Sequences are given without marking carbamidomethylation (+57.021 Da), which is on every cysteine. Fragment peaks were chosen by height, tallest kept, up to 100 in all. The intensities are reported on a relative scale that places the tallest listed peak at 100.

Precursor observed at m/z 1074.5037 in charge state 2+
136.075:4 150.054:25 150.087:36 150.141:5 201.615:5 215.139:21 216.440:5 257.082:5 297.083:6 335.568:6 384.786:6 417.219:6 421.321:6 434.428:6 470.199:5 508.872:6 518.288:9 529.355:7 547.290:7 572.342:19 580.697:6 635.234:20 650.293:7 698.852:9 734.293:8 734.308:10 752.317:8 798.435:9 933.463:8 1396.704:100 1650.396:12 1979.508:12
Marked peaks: 572.34: y6; 798.44: y8; 1396.70: y15; 698.85: y15^2; 752.32: b7; 635.23: b6-H2O; 734.29: b7-H2O; 136.08: immonium Y
Top candidate: SDDATYVPQSASGAPEPTVAGK (prob. 60%); alternatively something else (prob. 40%)
Observed mass: 2146.993 Da

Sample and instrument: Organism(s): Schaalia odontolytica. Recorded for this sample: material: cell wall; medium: brain heart infusion (BHI) broth; time: 24 h growth; extract: mutanolysin-released cell wall proteins. The peptides result from digestion with trypsin. Recorded on Orbitrap Fusion.